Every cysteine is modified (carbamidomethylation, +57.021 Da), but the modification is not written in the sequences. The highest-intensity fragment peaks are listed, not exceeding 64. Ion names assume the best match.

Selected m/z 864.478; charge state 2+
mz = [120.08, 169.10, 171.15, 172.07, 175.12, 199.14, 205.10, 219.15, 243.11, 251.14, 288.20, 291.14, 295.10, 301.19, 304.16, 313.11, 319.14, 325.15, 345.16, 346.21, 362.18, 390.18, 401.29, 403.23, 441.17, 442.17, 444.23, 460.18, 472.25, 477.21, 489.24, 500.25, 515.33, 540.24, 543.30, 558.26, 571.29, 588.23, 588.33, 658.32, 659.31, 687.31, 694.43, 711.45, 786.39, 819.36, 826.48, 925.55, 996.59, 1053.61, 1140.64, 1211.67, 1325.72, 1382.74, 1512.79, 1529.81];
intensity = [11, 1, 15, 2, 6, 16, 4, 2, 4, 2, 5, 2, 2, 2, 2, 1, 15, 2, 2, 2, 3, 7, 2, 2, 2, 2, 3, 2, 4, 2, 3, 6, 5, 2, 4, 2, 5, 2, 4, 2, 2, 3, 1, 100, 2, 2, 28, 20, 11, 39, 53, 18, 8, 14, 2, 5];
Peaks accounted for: 175.12 y1, 288.20 y2, 401.29 y3, 515.33 y4, 711.45 y6, 826.48 y7, 925.55 y8, 996.59 y9, 1053.61 y10, 1140.64 y11, 1211.67 y12, 1325.72 y13, 1382.74 y14, 1529.81 y15, 199.14 b2, 346.21 b3, 403.23 b4, 694.43 y6-NH3, 1512.79 y15-NH3, 500.25 b5-NH3, 571.29 b6-NH3, 658.32 b7-NH3, 786.39 b9-NH3, 171.15 a2, 172.07 int. GN, 205.10 int. FG, 243.11 int. GNA, 304.16 int. VFG, 319.14 int. FGN, 390.18 int. FGNA, 120.08 immonium F
Assignment: VVFGNASGAVDPVNILR (99%)
Protein match: Probable quinone oxidoreductase (BJF96_g8850, A0A2J8EYR9)
Location: 246-262
Observed mass: 1726.941 Da
Termini: one end was not made by the enzyme
Order not fixed by the main ion series: P12-V13

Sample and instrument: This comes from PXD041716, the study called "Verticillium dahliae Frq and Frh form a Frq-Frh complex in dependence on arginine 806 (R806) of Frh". The sample material stems from Verticillium dahliae JR2. Digestion of the proteins employed trypsin. Instrument for these spectra: Q Exactive HF. Multiply charged fragments may be listed at their singly charged m/z, since the data were charge-deconvoluted.